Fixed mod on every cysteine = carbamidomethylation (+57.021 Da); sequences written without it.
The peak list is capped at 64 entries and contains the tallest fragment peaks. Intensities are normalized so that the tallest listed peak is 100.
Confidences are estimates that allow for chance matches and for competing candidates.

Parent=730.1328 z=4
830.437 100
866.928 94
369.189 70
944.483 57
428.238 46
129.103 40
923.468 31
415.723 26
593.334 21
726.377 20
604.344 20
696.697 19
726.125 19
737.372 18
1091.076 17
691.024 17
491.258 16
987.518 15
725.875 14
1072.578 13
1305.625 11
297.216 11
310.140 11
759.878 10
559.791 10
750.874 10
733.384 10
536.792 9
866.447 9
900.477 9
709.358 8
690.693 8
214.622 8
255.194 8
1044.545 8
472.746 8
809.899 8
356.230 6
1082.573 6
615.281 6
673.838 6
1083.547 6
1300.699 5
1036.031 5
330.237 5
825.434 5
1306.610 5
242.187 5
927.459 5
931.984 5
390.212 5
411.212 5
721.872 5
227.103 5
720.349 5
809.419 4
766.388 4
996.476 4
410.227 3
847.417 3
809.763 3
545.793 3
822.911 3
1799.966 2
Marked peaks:
- y3 +TNR, 390.212
- y4 +T, 491.258
- y5 +I, 604.344
- y6 +E, 733.384
- y7 +P, 830.437
- y7^2+, 415.723
- y8 +N, 944.483
- y8^2+, 472.746
- y9 +K, 1072.578
- y9^2+, 536.792
- y10^2+ +I, 593.334
- y11 +D, 1300.699
- y16^2+, 900.477
- y20^2+, 1091.076
- b3 +RRD, 428.238
- b3^2+, 214.622
- b6 +PPN[+0.9840], 737.372
- b6^2+, 369.189
- b10^2+, 559.791
- b12^2+ +PM, 673.838
- b13^2+ +A, 709.358
- b14^2+ +T, 759.878
- b15^2+ +V, 809.419
- b16^2+ +D, 866.928
- b17^2+ +I, 923.468
- b18^2+ +K, 987.518
- b19^2+ +N, 1044.545
- b19^3+, 696.697
- b22^3+ +PEI, 809.763
- y8-NH3, 927.459
- y20-NH3^2+, 1082.573
- b3-H2O, 410.227
- b3-NH3, 411.212
- b6-NH3, 720.349
- b14-H2O^2+, 750.874
- b19-NH3^2+, 1036.031
- precursor-NH3^4+, 725.875
- internal PE, 227.103
- internal IK, 242.187
- internal DPP, 310.140
- internal IKN, 356.230
- internal PMATVD, 615.281
- precursor-NH3^4+ iso1, 726.125
- precursor-NH3^4+ iso2, 726.377
Rank 1: RRDPPN[+0.9840]GPNLPMATVDIKNPEITTNR - high, 99%
PTMs: deamidation on N6
Elemental formula: C123H205N39O41S
Calculated monoisotopic mass: 2916.4876 Da
Mass error: +5.0 ppm
Share of listed intensity explained: 83%
Protein: Actin nucleation-promoting factor WASL (WASL, O00401)
Protein positions: 148-173
Taxon: Homo sapiens

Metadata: Sample origin: Homo sapiens. Cleaved with trypsin. Fragmented using HCD.